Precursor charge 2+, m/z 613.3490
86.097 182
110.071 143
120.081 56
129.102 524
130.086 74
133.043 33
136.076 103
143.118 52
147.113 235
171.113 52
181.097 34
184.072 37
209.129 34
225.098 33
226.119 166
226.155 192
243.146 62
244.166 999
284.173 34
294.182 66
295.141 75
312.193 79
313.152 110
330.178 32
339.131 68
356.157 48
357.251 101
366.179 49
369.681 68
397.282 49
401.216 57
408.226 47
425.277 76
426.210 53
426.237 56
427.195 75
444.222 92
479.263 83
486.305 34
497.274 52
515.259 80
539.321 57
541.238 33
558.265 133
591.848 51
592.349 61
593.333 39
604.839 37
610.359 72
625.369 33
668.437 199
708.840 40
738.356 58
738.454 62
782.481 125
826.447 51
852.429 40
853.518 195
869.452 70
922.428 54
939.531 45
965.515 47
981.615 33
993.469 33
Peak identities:
mz,ion
147.113,y1
244.166,y2
357.251,y3
668.437,y6
782.481,y7
853.518,y8
981.615,y9
869.452,b8
129.102,y1-H2O
130.086,y1-NH3
226.155,y2-H2O
738.356,b7-H2O
369.681,b7-H2O(2+)
604.839,prec-NH3(2+)
294.182,int. PTL-H2O
295.141,int. NPT-H2O
312.193,int. PTL
313.152,int. NPT
425.277,int. PTLL
426.237,int. NPTL
86.097,L/I immonium
Sequence: [Acetyl]-SN[Deamidated]KANPTLLPK [highly likely]
PTMs: acetylation on the N-terminus and deamidation on N2; Formula: C54H92N14O18; Calculated mass: 1224.6714 Da; Matched intensity: 59%; Cleavages seen: 7 of 10; Neutral mass: 1224.683 Da; Order not fixed by the main ion series: S1-N2, P6-L8

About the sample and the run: Sample from Borreliella burgdorferi. Recorded for this sample: run type: fraction series; strain: B31-5A4; extract: total proteome, high pH reversed-phase fractionation; fraction: fraction 11.